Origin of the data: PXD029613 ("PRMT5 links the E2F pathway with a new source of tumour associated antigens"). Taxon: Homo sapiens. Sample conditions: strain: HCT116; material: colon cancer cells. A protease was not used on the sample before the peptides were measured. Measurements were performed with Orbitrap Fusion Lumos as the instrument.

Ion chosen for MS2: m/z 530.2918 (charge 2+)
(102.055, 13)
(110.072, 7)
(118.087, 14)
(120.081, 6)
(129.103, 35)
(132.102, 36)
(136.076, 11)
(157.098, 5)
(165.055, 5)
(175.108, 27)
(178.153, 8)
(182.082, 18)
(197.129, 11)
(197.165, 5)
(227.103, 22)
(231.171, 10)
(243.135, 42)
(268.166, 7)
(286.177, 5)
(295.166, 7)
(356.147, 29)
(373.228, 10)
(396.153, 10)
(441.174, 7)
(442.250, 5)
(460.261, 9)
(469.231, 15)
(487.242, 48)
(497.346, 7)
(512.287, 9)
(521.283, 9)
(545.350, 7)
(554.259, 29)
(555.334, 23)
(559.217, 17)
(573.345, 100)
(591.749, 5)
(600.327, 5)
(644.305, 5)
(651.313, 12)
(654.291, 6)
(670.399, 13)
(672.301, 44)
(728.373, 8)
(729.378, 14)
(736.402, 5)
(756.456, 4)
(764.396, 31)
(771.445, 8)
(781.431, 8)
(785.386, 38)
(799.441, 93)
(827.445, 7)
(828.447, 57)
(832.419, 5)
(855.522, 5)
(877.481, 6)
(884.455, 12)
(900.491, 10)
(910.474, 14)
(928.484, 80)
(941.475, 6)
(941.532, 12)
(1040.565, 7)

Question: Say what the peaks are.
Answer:
102.055	E immonium
132.102	y1
227.103	int(PE)
243.135	y2-H2O
356.147	int(PEE)
373.228	b3
442.250	b4-H2O
460.261	b4
469.231	y4-H2O
487.242	y4
521.283	parent-H2O²⁺
545.350	a5
555.334	b5-H2O
573.345	b5
600.327	y5
670.399	b6
771.445	a7
781.431	b7-H2O
799.441	b7
900.491	a8
910.474	b8-H2O
928.484	b8

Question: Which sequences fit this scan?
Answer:
- KMLSLPEEL	0.99

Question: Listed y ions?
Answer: y1, y4 and y5.

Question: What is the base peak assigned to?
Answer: The ion observed at m/z 573.345 is b5. It represents the first 5 residues (KMLSL), charge 1+.

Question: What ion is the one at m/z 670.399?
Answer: mz=670.399; ion=b6; description=the first 6 residues (KMLSLP), charge 1+